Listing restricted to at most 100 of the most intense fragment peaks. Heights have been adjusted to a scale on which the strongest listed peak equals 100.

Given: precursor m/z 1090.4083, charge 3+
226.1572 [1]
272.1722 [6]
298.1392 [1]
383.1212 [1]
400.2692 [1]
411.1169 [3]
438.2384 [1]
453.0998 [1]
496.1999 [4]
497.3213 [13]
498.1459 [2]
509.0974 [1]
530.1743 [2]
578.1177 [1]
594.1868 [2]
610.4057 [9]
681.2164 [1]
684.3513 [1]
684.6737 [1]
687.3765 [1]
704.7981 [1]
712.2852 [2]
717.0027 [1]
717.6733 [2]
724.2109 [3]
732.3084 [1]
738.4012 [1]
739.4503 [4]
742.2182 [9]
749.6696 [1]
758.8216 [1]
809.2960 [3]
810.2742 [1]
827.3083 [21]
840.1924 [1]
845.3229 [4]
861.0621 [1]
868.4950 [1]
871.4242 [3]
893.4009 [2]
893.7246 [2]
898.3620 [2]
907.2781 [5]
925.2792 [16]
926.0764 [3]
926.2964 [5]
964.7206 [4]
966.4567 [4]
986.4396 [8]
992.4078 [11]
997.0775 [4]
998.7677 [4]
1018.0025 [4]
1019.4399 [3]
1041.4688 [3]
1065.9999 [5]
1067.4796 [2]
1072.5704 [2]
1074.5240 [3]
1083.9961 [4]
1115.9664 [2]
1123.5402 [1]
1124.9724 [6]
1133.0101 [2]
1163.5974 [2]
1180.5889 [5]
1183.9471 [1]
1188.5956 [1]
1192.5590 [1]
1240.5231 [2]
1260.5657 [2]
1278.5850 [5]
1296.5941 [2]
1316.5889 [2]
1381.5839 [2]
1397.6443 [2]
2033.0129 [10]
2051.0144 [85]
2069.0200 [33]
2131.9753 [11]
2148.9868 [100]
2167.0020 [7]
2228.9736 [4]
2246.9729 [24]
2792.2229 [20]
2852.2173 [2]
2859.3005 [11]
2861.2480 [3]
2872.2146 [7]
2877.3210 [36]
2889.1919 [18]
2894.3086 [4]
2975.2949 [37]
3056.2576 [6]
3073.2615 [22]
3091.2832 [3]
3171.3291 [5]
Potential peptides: {"IS(ph)DSES(ph)EDPPRHQAS(ph)DS(ph)ENEELPKPR": 0.35, "IS(ph)DS(ph)ESEDPPRHQAS(ph)DS(ph)ENEELPKPR": 0.35, "ISDS(ph)ES(ph)EDPPRHQAS(ph)DS(ph)ENEELPKPR": 0.15}
Peak identities (best match): y2+ (272.17), b3-H3PO4+ (298.14), y3+ (400.27), y4+ (497.32), b5-H2O+ (594.19), y5+ (610.41), b6-H3PO4+ (681.22), internal PPRHQA (687.38), y6+ (739.45), y7+ (868.50), b8-H3PO4+ (925.28), y10-H3PO4+ (1180.59), y10-H2O+ (1260.57), y10+ (1278.59), y18-H3PO4+ (2148.99), y18-H2O+ (2228.97), y18+ (2246.97)

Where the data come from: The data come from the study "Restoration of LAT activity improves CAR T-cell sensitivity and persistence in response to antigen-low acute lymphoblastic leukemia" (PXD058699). The material is from Homo sapiens. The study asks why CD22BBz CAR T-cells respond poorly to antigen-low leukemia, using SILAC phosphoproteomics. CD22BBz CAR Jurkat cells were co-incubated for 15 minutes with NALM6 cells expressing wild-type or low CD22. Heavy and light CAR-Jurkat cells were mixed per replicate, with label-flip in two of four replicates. Protease used: trypsin. MS instrument: Q Exactive HF-X. Peaks come from MaxQuant's processed lists, in which most multiply charged fragments are given as 1+.